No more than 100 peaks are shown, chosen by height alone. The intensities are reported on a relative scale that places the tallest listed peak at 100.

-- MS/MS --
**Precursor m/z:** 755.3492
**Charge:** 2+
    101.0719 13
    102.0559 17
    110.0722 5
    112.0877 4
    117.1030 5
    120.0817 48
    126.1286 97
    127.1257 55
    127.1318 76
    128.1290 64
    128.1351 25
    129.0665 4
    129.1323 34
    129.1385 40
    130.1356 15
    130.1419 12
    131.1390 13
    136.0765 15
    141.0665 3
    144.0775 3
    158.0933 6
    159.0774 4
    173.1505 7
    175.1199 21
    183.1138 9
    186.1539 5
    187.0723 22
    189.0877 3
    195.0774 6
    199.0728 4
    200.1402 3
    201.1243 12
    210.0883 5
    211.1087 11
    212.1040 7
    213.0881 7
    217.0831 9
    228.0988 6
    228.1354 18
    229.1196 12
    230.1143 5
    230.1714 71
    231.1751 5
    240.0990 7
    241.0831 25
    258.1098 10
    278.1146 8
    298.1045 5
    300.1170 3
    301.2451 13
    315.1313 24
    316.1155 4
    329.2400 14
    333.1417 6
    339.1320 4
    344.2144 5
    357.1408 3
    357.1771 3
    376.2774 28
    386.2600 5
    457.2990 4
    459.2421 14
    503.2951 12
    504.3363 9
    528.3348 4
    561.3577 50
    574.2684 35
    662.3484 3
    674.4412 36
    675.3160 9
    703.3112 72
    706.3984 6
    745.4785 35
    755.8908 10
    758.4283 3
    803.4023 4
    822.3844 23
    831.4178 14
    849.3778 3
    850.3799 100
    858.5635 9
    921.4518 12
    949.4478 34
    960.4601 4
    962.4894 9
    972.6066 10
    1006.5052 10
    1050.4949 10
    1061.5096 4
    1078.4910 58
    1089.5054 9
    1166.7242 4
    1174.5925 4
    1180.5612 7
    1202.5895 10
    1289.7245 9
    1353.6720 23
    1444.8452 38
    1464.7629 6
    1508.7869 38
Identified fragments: 333.1417 = y3, 344.2144 = b2, 459.2421 = b3, 574.2684 = b4, 703.3112 = b5, 850.3799 = b6, 949.4478 = b7, 1078.4910 = b8, 187.0723 = y2-H2O, 315.1313 = y3-H2O, 316.1155 = y3-NH3, 675.3160 = a5, 822.3844 = a6, 921.4518 = a7, 1050.4949 = a8, 357.1771 = internal EVQ, 101.0719 = imm(Q), 102.0559 = imm(E), 120.0817 = imm(F), 230.1714 = cleaved tag, 126.1286 = reporter ion, 127.1257 = reporter ion, 127.1318 = reporter ion, 128.1290 = reporter ion, 128.1351 = reporter ion, 129.1323 = reporter ion, 129.1385 = reporter ion, 130.1356 = reporter ion, 130.1419 = reporter ion, 131.1390 = reporter ion, 231.1751 = cleaved tag M+1
Best match: [+229.1629]-GGDDEFVEVQEG 0.99
Calculated monoisotopic mass: 1508.6834 Da | Precursor error: +0.3 ppm | Backbone bonds with an ion: 8 of 11 | From protein: Small ribosomal subunit protein uS2 (rpsB, Q0KA16) | Position in protein: 237-248 | Residues whose order the peaks leave open: G1-G2, Q10-G12

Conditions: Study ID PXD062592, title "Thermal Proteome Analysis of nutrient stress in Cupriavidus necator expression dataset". Sample species: Cupriavidus necator H16. The digesting enzyme was trypsin. The instrument in this experiment was Q Exactive. Fragment m/z values are singly charged equivalents where a charge could be assigned, and as recorded otherwise.